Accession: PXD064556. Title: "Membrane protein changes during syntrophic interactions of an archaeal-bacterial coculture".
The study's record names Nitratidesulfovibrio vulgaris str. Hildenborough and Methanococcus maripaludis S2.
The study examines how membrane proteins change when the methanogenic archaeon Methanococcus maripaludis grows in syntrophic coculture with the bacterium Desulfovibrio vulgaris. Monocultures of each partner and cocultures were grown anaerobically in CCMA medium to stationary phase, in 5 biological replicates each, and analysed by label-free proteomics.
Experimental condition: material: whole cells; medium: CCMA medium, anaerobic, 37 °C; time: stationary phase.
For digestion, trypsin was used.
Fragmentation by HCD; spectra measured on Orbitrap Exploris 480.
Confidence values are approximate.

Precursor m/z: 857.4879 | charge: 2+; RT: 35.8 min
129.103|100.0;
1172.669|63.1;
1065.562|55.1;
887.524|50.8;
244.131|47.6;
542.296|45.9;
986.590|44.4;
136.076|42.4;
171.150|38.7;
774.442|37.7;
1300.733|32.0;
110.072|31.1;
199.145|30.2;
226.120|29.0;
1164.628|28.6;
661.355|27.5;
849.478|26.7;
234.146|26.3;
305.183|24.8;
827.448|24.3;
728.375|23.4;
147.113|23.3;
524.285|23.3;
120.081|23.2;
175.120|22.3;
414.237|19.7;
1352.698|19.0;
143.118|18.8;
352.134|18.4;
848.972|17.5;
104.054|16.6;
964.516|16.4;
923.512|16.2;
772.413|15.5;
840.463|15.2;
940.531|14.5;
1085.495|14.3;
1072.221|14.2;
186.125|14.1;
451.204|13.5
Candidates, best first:
- GIDKQWVILNELASK: 99%
Mods: none
Molecular formula: C78H128N20O23
Bond coverage: 9 of 14
Neutral mass: 1712.961 Da
Peaks accounted for:
129.103 y1-H2O
143.118 a2
147.113 y1
234.146 y2
244.131 DK internal
305.183 y3
414.237 b4
524.285 b5-H2O
542.296 b5
661.355 y6
728.375 b6
774.442 y7
827.448 b7
848.972 precursor-NH3²⁺
849.478 precursor-NH3²⁺ 13C
887.524 y8
923.512 b8-NH3
940.531 b8
986.590 y9
1172.669 y10
1300.733 y11
Probable second peptide in the scan: VVYGMVTDTQALAAFK (2+), giving b2 199.145, y9 964.516, y10 1065.562, y11 1164.628, y13 1352.698